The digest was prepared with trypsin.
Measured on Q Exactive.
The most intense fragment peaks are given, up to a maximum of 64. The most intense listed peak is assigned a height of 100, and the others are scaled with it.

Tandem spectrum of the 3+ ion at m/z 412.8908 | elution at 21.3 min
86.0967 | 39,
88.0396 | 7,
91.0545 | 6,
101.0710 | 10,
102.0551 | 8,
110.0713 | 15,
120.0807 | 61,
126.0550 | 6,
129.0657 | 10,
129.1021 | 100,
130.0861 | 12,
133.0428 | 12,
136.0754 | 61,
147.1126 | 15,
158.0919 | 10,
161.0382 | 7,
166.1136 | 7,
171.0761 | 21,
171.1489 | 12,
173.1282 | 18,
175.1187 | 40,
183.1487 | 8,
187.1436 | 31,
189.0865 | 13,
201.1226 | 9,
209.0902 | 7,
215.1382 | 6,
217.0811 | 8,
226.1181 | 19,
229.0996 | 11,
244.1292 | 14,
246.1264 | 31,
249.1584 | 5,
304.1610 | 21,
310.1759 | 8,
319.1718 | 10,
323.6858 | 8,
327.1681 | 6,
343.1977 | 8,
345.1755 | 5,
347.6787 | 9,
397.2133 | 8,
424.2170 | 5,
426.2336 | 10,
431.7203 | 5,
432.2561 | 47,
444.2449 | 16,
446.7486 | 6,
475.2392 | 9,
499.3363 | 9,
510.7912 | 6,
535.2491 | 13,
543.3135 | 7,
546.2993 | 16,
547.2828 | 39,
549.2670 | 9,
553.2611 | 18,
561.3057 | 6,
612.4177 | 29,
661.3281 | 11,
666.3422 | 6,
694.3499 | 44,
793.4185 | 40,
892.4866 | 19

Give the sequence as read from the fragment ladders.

The neutral mass calculated from the precursor m/z 412.8908 and charge 3+ is 1235.651 Da.

y series, C-terminal residue first, counted from water plus a proton (19.018):
y1 175.1187: +156.1009 = R
y2 304.1610: +129.0423 = E
y3 432.2561: +128.0951 = K
y4 547.2828: +115.0267 = D
y5 694.3499: +147.0671 = F
y6 793.4185: +99.0686 = V
y7 892.4866: +99.0681 = V
What is left from the last y ion to MH+: 344.17 = a stretch of undetermined residues

Series: b; read from: N-terminus; start: a proton (1.007):
b2 217.0811: +216.0738 = a gap that fits D + T, or E + S (order open)
b3 345.1755: +128.0944 = K
b4 444.2449: +99.0694 = V
b5 543.3135: +99.0686 = V

These steps get as far as [gap 216.0738]KVVFDKER, leaving the gaps open.

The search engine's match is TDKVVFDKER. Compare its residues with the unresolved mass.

TD weighs 216.075, for the gap of 216.0738.
Peptide mass: 1235.651 Da (calculated).

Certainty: 99%
Peak annotations:
* 88.0396 = imm(D)
* 102.0551 = imm(E)
* 120.0807 = imm(F)
* 158.0919 = y(1)-17
* 175.1187 = y(1)
* 189.0865 = a(2)
* 217.0811 = b(2)
* 304.1610 = y(2)
* 327.1681 = b(3)-18
* 343.1977 = DKV internal
* 345.1755 = b(3)
* 347.6787 = y(5)(2+)
* 397.2133 = y(6)(2+)
* 426.2336 = b(4)-18
* 432.2561 = y(3)
* 444.2449 = b(4)
* 446.7486 = y(7)(2+)
* 510.7912 = y(8)(2+)
* 543.3135 = b(5)
* 547.2828 = y(4)
* 694.3499 = y(5)
* 793.4185 = y(6)
* 892.4866 = y(7)